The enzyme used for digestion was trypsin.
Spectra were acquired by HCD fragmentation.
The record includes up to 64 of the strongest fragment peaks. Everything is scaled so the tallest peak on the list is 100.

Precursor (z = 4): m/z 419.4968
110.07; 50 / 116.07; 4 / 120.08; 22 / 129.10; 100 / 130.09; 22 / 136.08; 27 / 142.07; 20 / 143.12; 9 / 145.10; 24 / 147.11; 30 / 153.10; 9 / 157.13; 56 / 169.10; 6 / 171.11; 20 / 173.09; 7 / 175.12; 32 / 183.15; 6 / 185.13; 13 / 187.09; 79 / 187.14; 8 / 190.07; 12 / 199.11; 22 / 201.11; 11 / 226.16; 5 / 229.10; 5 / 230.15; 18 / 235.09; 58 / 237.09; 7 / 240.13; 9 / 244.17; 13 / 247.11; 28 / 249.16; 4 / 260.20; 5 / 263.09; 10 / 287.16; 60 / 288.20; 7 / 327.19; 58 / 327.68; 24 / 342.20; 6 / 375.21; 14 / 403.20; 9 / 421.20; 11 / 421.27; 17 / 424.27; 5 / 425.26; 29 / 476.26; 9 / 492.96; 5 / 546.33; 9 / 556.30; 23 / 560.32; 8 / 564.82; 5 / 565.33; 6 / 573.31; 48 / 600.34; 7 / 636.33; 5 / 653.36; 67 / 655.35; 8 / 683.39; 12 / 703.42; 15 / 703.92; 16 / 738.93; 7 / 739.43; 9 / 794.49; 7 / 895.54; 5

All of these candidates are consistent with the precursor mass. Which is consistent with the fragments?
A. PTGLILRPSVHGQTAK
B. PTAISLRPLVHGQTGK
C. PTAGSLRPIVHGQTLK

The answer is C. In terms of matched b and y ions, the counts are 4 for A, 6 for B and 12 for C.

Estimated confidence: firm
Ions assigned:
110.07  Imm-H
129.10  y1-H2O
130.09  y1-NH3
147.11  y1
171.11  a2
199.11  b2
260.20  y2
342.20  b7^2
421.27  y11^3
492.96  y14^3
546.33  y5
565.33  b11^2
683.39  b7
703.42  y13^2
703.92  y13^2+i
738.93  y14^2
739.43  y14^2+i
895.54  y8